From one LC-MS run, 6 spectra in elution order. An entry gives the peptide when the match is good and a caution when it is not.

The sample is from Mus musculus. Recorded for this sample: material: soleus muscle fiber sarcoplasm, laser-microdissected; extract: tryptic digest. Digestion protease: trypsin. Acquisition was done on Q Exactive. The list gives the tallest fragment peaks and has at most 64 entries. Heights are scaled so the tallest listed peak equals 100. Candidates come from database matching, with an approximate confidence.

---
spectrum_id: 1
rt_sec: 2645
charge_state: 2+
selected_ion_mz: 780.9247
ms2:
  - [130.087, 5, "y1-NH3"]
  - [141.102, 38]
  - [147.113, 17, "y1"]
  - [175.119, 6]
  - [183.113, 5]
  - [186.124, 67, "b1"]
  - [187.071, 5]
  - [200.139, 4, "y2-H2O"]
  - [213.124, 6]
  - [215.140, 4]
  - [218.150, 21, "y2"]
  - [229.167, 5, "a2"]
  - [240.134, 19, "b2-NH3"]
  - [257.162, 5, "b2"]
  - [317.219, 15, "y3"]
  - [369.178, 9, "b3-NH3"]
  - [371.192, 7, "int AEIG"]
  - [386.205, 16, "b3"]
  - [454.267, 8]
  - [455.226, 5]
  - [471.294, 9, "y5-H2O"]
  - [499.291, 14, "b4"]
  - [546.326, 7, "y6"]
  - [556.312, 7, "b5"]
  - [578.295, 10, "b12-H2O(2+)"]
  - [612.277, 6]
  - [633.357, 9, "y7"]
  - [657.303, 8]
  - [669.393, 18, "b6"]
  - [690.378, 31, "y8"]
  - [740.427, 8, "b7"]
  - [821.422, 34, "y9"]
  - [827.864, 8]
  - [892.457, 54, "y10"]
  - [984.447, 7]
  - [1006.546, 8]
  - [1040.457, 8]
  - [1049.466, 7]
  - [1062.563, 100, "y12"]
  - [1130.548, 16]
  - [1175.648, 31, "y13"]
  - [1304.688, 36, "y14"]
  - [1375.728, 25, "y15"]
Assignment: [Carbamidomethyl]-KAEIGIAMGSGTAVAK
How sure: very likely
Could also be: n/a
Precursor error: +0.5 ppm
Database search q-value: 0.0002

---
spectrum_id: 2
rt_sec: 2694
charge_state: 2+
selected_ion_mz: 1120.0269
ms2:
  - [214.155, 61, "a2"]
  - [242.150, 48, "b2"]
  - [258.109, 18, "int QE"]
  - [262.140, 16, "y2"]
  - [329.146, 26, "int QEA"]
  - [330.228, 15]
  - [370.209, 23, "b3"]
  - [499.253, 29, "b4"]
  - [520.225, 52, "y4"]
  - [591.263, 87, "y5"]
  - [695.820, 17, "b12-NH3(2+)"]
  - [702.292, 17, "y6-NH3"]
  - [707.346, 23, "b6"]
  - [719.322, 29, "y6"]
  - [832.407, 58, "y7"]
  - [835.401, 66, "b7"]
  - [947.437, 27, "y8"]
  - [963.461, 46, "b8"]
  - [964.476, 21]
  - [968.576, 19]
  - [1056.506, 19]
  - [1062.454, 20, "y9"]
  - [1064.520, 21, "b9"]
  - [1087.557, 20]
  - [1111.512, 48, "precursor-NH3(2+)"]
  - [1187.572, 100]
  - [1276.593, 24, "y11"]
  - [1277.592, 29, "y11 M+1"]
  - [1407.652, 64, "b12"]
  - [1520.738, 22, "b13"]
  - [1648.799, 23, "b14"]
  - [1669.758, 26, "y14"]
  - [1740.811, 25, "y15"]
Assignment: [Carbamidomethyl]-ALQEAHQQTLDDLQAEEDK
How sure: toss-up
Could also be: n/a

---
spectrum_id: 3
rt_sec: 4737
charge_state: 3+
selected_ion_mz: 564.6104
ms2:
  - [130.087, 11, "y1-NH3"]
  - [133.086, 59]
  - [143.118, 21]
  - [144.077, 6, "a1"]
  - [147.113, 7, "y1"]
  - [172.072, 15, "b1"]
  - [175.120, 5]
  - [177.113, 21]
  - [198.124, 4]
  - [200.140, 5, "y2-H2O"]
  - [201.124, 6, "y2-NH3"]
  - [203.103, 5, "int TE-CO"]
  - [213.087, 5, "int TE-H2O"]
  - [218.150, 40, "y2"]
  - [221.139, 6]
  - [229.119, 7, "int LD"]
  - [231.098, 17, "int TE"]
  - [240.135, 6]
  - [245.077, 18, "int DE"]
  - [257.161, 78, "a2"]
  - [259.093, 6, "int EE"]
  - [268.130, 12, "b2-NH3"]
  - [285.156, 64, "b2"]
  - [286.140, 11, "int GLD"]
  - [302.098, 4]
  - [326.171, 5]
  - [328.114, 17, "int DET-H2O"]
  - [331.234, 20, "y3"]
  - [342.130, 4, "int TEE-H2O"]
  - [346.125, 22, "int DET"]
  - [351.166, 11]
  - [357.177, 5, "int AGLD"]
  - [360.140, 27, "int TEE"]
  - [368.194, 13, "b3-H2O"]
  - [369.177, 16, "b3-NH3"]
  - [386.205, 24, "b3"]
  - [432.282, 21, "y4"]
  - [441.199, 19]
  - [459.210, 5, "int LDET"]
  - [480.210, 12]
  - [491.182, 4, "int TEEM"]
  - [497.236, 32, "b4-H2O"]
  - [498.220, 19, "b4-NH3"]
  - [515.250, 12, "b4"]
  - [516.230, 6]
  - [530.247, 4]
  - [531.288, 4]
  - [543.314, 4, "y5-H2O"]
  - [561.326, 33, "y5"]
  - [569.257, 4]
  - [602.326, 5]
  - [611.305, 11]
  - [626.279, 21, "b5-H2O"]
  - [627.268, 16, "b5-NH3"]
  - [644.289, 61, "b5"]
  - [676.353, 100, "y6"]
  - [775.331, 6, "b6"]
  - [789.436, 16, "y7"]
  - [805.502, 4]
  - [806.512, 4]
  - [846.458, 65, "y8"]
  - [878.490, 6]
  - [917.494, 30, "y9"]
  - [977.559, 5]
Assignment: [Carbamidomethyl]-NLTEEMAGLDETIAK
How sure: very likely
Could also be: n/a
Precursor error: +0.6 ppm
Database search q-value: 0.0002

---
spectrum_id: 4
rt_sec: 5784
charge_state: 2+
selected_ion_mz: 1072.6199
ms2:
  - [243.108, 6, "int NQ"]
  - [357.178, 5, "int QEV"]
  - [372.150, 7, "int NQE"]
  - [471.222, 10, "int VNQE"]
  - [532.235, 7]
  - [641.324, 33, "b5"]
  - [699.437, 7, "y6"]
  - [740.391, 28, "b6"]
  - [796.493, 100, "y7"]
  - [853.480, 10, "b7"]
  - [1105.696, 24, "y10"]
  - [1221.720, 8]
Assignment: [Carbamidomethyl]-LVNQEVLADPLVPPQLTIK
How sure: long shot
Could also be: n/a

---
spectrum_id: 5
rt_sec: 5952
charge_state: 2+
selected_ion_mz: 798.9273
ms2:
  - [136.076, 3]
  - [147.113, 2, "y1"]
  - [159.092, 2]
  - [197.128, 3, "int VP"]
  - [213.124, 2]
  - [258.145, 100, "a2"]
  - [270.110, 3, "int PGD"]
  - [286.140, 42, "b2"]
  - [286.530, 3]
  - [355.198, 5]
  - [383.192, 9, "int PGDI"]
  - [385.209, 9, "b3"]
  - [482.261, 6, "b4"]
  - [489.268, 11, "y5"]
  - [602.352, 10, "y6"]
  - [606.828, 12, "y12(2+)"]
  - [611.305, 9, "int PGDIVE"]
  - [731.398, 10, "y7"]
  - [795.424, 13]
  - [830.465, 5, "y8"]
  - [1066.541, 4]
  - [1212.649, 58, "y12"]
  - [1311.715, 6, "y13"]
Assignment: [Carbamidomethyl]-DIVPGDIVEIAVGDK
How sure: likely
Could also be: n/a

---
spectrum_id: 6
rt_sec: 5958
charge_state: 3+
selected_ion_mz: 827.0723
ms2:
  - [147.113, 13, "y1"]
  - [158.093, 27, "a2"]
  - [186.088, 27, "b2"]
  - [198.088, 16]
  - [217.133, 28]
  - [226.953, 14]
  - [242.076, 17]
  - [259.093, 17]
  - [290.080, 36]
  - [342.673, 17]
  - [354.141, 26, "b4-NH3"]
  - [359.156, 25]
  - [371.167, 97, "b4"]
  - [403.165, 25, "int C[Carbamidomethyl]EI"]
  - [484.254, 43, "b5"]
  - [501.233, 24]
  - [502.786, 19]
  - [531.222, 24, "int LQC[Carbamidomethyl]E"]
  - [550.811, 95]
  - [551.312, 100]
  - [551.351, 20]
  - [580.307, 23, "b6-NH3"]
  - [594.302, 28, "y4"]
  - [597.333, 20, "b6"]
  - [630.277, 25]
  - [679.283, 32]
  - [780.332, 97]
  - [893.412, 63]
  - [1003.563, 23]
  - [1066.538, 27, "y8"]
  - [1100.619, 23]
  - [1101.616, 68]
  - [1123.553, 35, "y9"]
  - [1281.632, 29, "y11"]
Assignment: [Carbamidomethyl]-GANALLQC[Carbamidomethyl]EIAGTGPFEVNWFK
How sure: long shot
Could also be: n/a